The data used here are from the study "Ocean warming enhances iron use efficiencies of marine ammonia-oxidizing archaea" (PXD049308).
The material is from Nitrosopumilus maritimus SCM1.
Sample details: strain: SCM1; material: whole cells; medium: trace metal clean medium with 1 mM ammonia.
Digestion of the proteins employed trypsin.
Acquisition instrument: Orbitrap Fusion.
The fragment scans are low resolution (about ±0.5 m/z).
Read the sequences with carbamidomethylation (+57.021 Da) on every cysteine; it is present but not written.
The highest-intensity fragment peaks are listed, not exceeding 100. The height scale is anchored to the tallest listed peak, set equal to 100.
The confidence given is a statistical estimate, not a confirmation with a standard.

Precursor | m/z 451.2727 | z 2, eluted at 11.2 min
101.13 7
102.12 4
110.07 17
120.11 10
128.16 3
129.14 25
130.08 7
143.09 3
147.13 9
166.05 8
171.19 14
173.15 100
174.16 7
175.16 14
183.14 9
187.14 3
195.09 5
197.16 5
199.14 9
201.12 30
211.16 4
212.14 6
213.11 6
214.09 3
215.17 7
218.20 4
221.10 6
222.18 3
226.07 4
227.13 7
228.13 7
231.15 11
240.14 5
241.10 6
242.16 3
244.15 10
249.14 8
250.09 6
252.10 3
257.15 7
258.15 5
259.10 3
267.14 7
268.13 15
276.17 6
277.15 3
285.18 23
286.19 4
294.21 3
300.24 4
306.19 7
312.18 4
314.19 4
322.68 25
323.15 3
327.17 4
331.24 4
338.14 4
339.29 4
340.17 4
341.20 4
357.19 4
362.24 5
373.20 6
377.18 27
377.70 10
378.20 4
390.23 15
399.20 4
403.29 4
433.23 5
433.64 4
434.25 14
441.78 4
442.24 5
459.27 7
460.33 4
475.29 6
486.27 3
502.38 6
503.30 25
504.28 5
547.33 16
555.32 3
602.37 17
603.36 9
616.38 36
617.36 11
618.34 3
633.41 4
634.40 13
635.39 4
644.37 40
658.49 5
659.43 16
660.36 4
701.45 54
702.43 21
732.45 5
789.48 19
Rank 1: TVVVLNEK
ID confidence: very high, 99%
Chemical formula: C40H72N10O13
Matched intensity: 35%
Backbone bonds with an ion: 6 of 7
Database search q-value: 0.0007
Assigned peaks:
y1-H2O	129.14
y1	147.13
a2	173.15
b2-H2O	183.14
b2	201.12
y2	276.17
b3	300.24
y3-NH3	373.20
y3	390.23
b4	399.20
y4-NH3	486.27
y4	503.30
y4 M+1	504.28
y5	602.37
y5 M+1	603.36
y6	701.45
y6 M+1	702.43